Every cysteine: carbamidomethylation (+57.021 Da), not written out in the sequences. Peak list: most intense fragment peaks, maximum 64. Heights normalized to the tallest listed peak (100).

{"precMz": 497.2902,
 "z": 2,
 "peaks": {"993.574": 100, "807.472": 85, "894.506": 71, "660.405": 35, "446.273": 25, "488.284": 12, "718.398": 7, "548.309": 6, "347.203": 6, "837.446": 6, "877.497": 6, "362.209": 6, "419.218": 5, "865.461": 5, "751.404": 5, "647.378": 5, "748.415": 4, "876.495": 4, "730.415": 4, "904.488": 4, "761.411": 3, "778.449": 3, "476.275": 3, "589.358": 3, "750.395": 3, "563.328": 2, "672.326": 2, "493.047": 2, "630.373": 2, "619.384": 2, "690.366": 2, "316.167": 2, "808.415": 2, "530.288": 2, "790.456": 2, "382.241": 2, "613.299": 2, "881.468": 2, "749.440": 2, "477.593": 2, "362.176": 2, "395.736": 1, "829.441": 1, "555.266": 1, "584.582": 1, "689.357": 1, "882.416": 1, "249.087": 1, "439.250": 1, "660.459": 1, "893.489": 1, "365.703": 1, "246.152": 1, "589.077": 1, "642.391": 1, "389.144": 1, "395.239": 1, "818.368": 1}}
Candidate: VSFK[hydroxyisobutyryl]VTAR
Conf.: good
Monoisotopic mass: 992.5655 Da
Mass error: +0.4 ppm
Share of listed intensity explained: 79%
Protein match: Sodium/potassium-transporting ATPase subunit beta-3 (Atp1b3, P97370)
Taxon: Mus musculus
Order not shown by the fragments: T6-R8
Fragment matches: 993.574 = prec; 807.472 = y6; 894.506 = y7; 660.405 = y5; 446.273 = y4; 488.284 = prec-H2O²⁺; 548.309 = b4; 347.203 = y3; 362.209 = int FK[hydroxyisobutyryl]; 647.378 = b5; 876.495 = y7-H2O; 730.415 = b6-H2O; 619.384 = a5; 316.167 = b3-H2O; 642.391 = y5-H2O; 395.239 = y6-H2O²⁺

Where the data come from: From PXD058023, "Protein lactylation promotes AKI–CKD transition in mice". The origin of the sample is Mus musculus. The sample: material: kidney. Proteins were proteolysed with trypsin. The instrument in this experiment was timsTOF Pro. The software merged each recognised isotope cluster into one peak at charge 1.